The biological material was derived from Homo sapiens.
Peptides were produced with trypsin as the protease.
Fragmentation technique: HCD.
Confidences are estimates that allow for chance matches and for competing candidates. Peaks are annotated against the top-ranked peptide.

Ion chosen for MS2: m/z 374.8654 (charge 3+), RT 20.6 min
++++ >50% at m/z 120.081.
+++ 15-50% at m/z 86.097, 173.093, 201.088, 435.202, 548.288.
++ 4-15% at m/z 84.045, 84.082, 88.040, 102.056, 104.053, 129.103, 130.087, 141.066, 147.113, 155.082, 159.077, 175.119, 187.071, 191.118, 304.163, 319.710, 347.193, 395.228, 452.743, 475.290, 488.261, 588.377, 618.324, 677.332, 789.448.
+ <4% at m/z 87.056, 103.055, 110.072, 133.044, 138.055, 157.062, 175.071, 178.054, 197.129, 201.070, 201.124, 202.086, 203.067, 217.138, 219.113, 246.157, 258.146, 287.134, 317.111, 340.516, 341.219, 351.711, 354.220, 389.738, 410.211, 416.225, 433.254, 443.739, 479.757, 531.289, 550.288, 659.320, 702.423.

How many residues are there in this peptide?
10 residues in total.

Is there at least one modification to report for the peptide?
No, none.

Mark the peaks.
147.113 [y1 +K]; 347.193 [y3 +AE]; 475.290 [y4 +K]; 588.377 [y5 +L]; 702.423 [y6 +N]; 351.711 [y6^2]; 789.448 [y7 +S]; 395.228 [y7^2]; 452.743 [y8^2 +D]; 488.261 [y9^2 +A]; 219.113 [b2 +FA]; 129.103 [y1-18]; 130.087 [y1-17]; 258.146 [y2-18]; 443.739 [y8-18^2]; 191.118 [a2]; 159.077 [int. AD-28]; 173.093 [int. AE-28]; 175.071 [int. DS-28]; 187.071 [int. AD]; 201.088 [int. AE]; 203.067 [int. DS]; 317.111 [int. DSN]; 84.045 [immonium E-18]; 84.082 [immonium K-17]; 86.097 [immonium L/I]; 87.056 [immonium N]; 88.040 [immonium D]; 102.056 [immonium E]; 120.081 [immonium F]

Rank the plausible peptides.
1. FADSNLKAEK - near certain

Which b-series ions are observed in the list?
b2.

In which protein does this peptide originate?
Msx2-interacting protein (SPEN, Q96T58), residues 988 to 997.

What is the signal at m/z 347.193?
Peak at m/z 347.193, assigned y3: the last 3 residues (AEK), charge 1+.

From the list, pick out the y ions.
y1, y3, y4, y5, y6, y7, y8 and y9.